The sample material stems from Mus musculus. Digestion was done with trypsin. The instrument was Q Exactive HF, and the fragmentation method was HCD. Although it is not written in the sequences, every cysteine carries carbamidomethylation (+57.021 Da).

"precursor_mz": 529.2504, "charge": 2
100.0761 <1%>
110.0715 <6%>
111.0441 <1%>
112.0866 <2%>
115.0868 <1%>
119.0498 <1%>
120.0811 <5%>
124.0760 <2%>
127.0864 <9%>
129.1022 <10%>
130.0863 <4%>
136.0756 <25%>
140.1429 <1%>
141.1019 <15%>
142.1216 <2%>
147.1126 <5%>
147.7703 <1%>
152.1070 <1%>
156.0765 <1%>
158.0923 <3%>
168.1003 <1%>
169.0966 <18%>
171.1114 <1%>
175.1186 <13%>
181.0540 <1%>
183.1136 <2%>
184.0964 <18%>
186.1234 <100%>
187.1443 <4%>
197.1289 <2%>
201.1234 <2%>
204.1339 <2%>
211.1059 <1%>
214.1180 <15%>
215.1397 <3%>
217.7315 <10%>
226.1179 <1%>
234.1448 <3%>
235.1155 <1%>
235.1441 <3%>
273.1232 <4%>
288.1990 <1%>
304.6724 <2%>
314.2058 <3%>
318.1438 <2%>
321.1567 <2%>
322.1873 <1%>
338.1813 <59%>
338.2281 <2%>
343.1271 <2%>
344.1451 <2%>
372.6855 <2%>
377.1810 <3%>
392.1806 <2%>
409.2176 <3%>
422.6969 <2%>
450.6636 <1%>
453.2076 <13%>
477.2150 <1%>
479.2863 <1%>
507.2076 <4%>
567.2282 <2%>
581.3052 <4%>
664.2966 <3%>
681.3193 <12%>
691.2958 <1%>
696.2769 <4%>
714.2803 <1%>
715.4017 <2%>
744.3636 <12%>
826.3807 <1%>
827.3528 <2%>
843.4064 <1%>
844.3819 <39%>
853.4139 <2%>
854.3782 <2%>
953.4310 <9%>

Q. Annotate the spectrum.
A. y1 = 175.1186, y2 = 338.1813, y3 = 453.2076, y4 = 681.3193, y5 = 844.3819, y5²⁺ = 422.6969, b2 = 214.1180, b3 = 377.1810, y1-NH3 = 158.0923, y2-NH3 = 321.1567, y4-NH3 = 664.2966, y5-NH3 = 827.3528, a2 = 186.1234, internal K[Succinyl]D = 344.1451, internal YK[Succinyl] = 392.1806, internal YK[Succinyl]D = 507.2076, Imm-R-NH3 = 112.0866, Imm-Y = 136.0756

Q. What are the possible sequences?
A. NVYK[Succinyl]DYR
Reliability: 99%